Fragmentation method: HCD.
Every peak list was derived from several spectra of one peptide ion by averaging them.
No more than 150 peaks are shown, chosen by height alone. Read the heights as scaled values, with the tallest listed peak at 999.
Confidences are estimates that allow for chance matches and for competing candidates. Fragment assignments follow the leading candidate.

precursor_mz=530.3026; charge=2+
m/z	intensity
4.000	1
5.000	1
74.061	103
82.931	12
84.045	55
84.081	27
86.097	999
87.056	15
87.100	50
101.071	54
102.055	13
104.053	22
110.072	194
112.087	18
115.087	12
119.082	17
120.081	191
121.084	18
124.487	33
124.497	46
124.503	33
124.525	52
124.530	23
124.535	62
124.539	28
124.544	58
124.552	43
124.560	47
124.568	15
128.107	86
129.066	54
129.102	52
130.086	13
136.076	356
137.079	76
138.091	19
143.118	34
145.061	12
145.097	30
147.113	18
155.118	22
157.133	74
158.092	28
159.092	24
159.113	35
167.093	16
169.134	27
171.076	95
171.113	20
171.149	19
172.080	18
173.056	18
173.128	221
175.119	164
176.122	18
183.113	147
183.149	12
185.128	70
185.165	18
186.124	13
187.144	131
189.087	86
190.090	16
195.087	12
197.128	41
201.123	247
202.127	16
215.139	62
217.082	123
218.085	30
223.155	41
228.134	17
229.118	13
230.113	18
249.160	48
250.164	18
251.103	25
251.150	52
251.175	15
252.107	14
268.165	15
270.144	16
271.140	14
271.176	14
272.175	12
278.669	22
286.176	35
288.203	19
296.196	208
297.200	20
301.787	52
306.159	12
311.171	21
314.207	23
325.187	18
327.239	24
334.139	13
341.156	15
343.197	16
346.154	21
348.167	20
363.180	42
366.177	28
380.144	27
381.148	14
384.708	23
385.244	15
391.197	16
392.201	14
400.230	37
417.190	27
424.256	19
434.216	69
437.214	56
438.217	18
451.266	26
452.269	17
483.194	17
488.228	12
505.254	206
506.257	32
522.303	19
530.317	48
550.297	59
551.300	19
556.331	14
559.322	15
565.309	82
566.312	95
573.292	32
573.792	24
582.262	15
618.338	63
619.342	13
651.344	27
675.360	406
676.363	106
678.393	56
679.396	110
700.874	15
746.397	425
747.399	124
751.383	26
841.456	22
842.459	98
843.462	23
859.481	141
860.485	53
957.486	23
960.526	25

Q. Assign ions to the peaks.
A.
  175.119 y_1 +R
  306.159 y_2 +M
  363.180 y_3 +G
  434.216 y_4 +A
  505.254 y_5 +A
  618.338 y_6 +I
  675.360 y_7 +G
  746.397 y_8 +A
  859.481 y_9 +I
  960.526 y_10 +T
  201.123 b_2 +VT
  314.207 b_3 +I
  385.244 b_4 +A
  158.092 y_1-NH3
  346.154 y_3-NH3
  417.190 y_4-NH3
  488.228 y_5-NH3
  842.459 y_9-NH3
  183.113 b_2-H2O
  296.196 b_3-H2O
  424.256 b_5-H2O
  173.128 a_2
  101.071 internal-AG-CO
  129.066 internal-AG
  143.118 internal-GI-CO
  157.133 internal-IA-CO
  171.113 internal-GI
  185.128 internal-IA
  187.144 internal-TI-CO
  197.128 internal-TI-H2O
  215.139 internal-TI
  268.165 internal-TIA-H2O
  286.176 internal-TIA
  343.197 internal-TIAG
  74.061 imm(T)
  86.097 imm(L/I)
  104.053 imm(M)
  112.087 imm(R-NH3)
  87.100 imm(L/I) iso1
  176.122 y_1 iso1
  202.127 b_2 iso1
  297.200 b_3-H2O iso1
  506.257 y_5 iso1
  619.342 y_6 iso1
  676.363 y_7 iso1
  747.399 y_8 iso1
  843.462 y_9-NH3 iso1
  860.485 y_9 iso1

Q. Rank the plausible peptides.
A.
  VTIAGIAAGMR - 0.99

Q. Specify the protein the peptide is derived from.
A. Phosphoenolpyruvate carboxylase (ppc, P00864), residues 870 to 880.

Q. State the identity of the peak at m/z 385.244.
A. m/z 385.244 represents b_4, namely the first 4 residues (VTIA), charge 1+.

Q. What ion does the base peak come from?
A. The peak at m/z 86.097 is assigned to imm(L/I), which represents the immonium ion of leucine or isoleucine.

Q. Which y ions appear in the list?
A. y1, y2, y3, y4, y5, y6, y7, y8, y9 and y10.